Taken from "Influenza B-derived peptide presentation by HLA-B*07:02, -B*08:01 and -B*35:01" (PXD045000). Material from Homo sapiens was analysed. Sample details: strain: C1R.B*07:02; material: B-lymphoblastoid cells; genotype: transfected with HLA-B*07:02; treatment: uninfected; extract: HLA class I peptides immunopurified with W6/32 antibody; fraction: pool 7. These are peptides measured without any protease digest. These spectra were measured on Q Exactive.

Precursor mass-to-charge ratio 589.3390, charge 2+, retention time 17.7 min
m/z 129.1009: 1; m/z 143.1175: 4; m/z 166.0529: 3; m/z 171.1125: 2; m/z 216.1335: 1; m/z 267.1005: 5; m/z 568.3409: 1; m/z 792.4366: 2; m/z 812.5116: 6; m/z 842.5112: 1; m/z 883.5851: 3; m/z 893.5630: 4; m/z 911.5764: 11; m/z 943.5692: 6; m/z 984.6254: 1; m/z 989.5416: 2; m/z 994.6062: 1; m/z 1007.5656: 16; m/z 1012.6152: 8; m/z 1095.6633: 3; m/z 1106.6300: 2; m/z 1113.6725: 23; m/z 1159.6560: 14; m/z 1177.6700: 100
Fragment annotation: {"143.1175": "a2", "166.0529": "y1", "171.1125": "b2", "267.1005": "y2", "792.4366": "y7", "812.5116": "b8", "883.5851": "a9", "893.5630": "b9-H2O", "911.5764": "b9", "943.5692": "y9-CH4SO", "984.6254": "a10", "994.6062": "b10-H2O", "1007.5656": "y9", "1012.6152": "b10", "1106.6300": "y10", "1177.6700": "precursor"}
Candidate peptides: {"AVSKARAKVTM[Oxidation]": "very strong, 99%"}
Modifications: oxidation on M11
Theoretical neutral mass: 1176.6649 Da
Matched intensity: 78%
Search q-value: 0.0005
Organism: Homo sapiens
Neutral mass: 1176.663 Da